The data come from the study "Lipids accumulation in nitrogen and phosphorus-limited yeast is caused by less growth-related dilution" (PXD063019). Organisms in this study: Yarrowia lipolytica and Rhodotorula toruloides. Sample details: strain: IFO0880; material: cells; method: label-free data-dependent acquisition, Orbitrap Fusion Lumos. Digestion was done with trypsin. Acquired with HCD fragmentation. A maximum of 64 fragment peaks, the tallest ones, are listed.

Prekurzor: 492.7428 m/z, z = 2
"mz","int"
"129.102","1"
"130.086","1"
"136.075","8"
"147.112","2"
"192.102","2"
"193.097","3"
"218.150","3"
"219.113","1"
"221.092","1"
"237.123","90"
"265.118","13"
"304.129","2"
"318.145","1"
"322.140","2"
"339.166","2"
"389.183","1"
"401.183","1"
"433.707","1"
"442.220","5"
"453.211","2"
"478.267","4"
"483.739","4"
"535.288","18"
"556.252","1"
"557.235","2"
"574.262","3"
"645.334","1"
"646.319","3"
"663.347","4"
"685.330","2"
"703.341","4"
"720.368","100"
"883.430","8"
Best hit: TYGQGPYAK
Assignment confidence: near certain, 99%
Alternative assignments: none close
Mods: none
Calculated monoisotopic mass: 983.4712 Da
Precursor mass error: -0.2 ppm
Share of listed intensity explained: 94%
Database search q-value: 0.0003
Neutral mass: 983.471 Da
Stretches of unproven order: P6-Y7
Peak annotations:
129.102 → y1-H2O
130.086 → y1-NH3
136.075 → imm(Y)
147.112 → y1
193.097 → internal YG-CO
218.150 → y2
221.092 → internal YG
237.123 → a2
265.118 → b2
304.129 → b3-H2O
318.145 → internal GPY
322.140 → b3
389.183 → internal GPYA
433.707 → y8-NH3^2
442.220 → y8^2
478.267 → y4
483.739 → prec-H2O^2
535.288 → y5
646.319 → y6-NH3
663.347 → y6
703.341 → y7-NH3
720.368 → y7
883.430 → y8